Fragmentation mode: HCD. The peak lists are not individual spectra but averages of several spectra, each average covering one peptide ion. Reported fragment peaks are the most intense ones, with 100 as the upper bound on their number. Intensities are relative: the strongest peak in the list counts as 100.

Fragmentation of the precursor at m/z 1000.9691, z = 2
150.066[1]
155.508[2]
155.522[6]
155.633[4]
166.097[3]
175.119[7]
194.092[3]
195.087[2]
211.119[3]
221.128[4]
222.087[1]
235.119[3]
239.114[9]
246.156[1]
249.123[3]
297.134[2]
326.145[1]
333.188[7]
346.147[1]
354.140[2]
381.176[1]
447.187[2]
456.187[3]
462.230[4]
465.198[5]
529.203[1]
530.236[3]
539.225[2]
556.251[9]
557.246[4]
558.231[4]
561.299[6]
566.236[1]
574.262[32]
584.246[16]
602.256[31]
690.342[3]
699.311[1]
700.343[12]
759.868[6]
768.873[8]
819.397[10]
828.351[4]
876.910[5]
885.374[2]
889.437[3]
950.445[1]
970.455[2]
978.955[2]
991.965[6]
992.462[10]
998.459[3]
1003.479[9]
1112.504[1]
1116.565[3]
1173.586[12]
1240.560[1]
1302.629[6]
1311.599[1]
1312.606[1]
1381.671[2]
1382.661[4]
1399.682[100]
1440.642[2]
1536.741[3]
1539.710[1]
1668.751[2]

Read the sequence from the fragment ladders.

The precursor, m/z 1000.9691 with charge state 2+, has neutral mass 1999.924 Da.

y ions: C-terminus first, starting mass water plus a proton (19.018):
y1 175.119: +156.101 = R
y2 246.156: +71.037 = A
y3 333.188: +87.032 = S
y4 462.230: +129.042 = E
y5 561.299: +99.069 = V
y6 690.342: +129.043 = E
y8 889.437: +199.095 = tentatively A + Q, order unknown
y9 1003.479: +114.042 = N
y10 1116.565: +113.086 = L/I
y11 1173.586: +57.021 = G
y12 1302.629: +129.043 = E
y13 1399.682: +97.053 = P
y14 1536.741: +137.059 = H
What remains between the final y ion and the whole peptide (MH+)? 464.19 = residues left unassigned

Stepping through the b ions from the N-terminus, beginning from a proton (1.007):
b2 249.123: +248.116 = tentatively F + T, order unknown
b4 465.198: +216.075 = tentatively C + L/I, or D + T, or E + S, order unknown
b5 602.256: +137.058 = H
b6 699.311: +97.055 = P
b7 828.351: +129.040 = E
b8 885.374: +57.023 = G
b9 998.459: +113.085 = L/I
b10 1112.504: +114.045 = N
b11 1240.560: +128.056 = Q
b12 1311.599: +71.039 = A
b13 1440.642: +129.043 = E
b14 1539.710: +99.068 = V
b15 1668.751: +129.041 = E
The gap from the last b ion to the whole peptide (MH+, less water) is 314.17, which corresponds to tentatively K + W, order unknown

These singly charged ions give only part of the sequence: {248.116}{216.075}HPEGLNQAEVESAR. Any L could be I.

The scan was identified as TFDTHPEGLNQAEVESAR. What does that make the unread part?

The gap of 248.116 is TF, calculated 248.116.
The gap of 216.075 is DT, calculated 216.075.
Total: 1999.924 Da calculated, 1999.924 Da from the precursor.

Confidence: 0.99
Peak identities:
1399.682	y13
574.262	a5
602.256	b5
584.246	b5-18
700.343	y13^2+
1173.586	y11
819.397	y15^2+
992.462	parent-17^2+
1003.479	y9
239.114	internal TH
768.873	y14^2+
333.188	y3
175.119	y1
991.965	parent-18^2+
561.299	y5
759.868	y14-18^2+
1302.629	y12
465.198	b4
876.910	y16^2+
1382.661	y13-17
828.351	b7
221.128	a2
462.230	y4
249.123	b2
889.437	y8
235.119	internal HP
1536.741	y14
998.459	b9
690.342	y6
211.119	internal TH-28
1116.565	y10
354.140	internal DTH
1381.671	y13-18
1440.642	b13
447.187	b4-18
970.455	a9
885.374	b8
1668.751	b15
1112.504	b10
1539.710	b14
246.156	y2
1240.560	b11
699.311	b6
1312.606	b12 isotope
1311.599	b12
950.445	y17^2+